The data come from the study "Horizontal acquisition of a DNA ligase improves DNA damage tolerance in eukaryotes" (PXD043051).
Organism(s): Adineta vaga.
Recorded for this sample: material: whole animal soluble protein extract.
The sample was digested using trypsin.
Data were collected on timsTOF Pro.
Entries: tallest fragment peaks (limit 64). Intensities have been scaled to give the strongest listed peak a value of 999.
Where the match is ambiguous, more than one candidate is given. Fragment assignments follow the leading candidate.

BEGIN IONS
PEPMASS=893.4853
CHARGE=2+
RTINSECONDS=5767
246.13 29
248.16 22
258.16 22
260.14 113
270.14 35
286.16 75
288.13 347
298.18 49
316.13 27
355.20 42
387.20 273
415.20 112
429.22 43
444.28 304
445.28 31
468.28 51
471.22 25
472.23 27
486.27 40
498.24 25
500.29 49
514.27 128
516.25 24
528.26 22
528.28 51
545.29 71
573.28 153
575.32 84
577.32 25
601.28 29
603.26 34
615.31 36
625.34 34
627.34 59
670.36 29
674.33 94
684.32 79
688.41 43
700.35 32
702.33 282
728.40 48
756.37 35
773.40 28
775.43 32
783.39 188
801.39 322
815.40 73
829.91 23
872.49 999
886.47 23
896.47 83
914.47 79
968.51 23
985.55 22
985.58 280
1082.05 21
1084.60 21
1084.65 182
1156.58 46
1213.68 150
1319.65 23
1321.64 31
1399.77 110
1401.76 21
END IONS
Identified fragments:
y2 +TK 248.16
y4 +PV 444.28
y5 +M 575.32
y6 +L 688.41
y7 +S 775.43
y8 +P 872.49
y9 +I 985.58
y10 +V 1084.65
y11 +E 1213.68
y12 +W 1399.77
b2 +TW 288.13
b3 +V 387.20
b4 +W 573.28
b5 +E 702.33
b6 +V 801.39
b7 +I 914.47
b5-H2O 684.32
b6-H2O 783.39
b7-H2O 896.47
a2 260.14
a4 545.29
a5 674.33
a6 773.40
WV-CO internal 258.16
WV internal 286.16
IPS internal 298.18
WE internal 316.13
VWE internal 415.20
PSLM internal 429.22
WVW internal 472.23
VWEV internal 514.27
WEVI internal 528.28
WVWE internal 601.28
PSLMPV internal 625.34
Likeliest peptide: TWVWEVIPSLMPVTK
Confidence in the match: high, 99%
Close rivals: n/a
Modified residues: none
Elemental formula: C86H132N18O21S
Intensity explained: 83%
Bonds covered: 11 of 14
Measured neutral mass: 1784.956 Da
Order not fixed by the main ion series: T1-W2, P12-V13, T14-K15